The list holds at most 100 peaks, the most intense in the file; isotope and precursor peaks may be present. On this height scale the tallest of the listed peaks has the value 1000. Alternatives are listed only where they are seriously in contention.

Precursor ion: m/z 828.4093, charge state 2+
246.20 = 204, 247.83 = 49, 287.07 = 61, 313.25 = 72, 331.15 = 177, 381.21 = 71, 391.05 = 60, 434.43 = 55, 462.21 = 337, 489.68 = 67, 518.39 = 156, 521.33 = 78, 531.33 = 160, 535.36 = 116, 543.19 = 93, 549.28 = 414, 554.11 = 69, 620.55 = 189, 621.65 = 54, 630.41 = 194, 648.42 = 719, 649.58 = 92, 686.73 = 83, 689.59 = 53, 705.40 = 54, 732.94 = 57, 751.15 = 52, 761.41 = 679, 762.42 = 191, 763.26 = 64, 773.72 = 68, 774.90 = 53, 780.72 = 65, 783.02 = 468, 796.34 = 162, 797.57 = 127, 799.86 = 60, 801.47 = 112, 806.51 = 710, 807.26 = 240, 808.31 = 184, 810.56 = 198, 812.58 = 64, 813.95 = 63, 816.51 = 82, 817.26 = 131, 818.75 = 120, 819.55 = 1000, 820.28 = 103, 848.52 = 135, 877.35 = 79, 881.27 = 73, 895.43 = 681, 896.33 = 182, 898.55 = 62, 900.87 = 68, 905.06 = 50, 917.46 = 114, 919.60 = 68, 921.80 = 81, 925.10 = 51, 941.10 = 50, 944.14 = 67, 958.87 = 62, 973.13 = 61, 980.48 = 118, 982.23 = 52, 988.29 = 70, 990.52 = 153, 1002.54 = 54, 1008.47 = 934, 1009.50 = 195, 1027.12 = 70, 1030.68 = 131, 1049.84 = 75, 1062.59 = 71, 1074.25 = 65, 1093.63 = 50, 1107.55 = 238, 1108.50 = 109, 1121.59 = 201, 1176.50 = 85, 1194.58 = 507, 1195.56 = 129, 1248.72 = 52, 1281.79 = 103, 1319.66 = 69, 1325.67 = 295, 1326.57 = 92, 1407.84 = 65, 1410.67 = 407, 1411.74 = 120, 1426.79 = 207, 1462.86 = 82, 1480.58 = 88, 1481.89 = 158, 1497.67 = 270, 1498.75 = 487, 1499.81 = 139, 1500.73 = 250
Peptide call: (tmt)-TMSVLSC(cam)IC(cam)EAR 99%
Mods: a TMT 6/10/11-plex tag on the N-terminus, carbamidomethylation on C7 and carbamidomethylation on C9; Chemical formula: C64[13C]4H119N18[15N]O22S3; Theoretical neutral mass: 1654.8044 Da; Mass error: -0.2 ppm; Matched intensity: 55%; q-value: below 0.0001; Taxon: Homo sapiens; Order not fixed by the main ion series: C7-I8, A11-R12
Peaks accounted for: y2 at 246.20; y4 at 535.36; y6 at 808.31; y7 at 895.43; y8 at 1008.47; y9 at 1107.55; y10 at 1194.58; y11 at 1325.67; b1 at 331.15; b2 at 462.21; b3 at 549.28; b5 at 761.41; b6 at 848.52; b8 at 1121.59; b9 at 1281.79; b10 at 1410.67; y7-18 at 877.35; b3-18 at 531.33; b4-18 at 630.41; b7-18 at 990.52; a3 at 521.33; a7 at 980.48; a8 at 1093.63; b4 or y5 at 648.42; parent-18(2+) at 819.55; b5 M+1 at 762.42; y7 M+1 at 896.33; y8 M+1 at 1009.50; y9 M+1 at 1108.50; y10 M+1 at 1195.56; y11 M+1 at 1326.57; b10 M+1 at 1411.74

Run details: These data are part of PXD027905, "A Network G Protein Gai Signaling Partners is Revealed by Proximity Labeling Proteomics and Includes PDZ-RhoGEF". Sample: Homo sapiens. The digestion used trypsin. The peptide ions were fragmented by CID; the mass spectrometer was Orbitrap Fusion. Fragment tolerance: 0.5 m/z.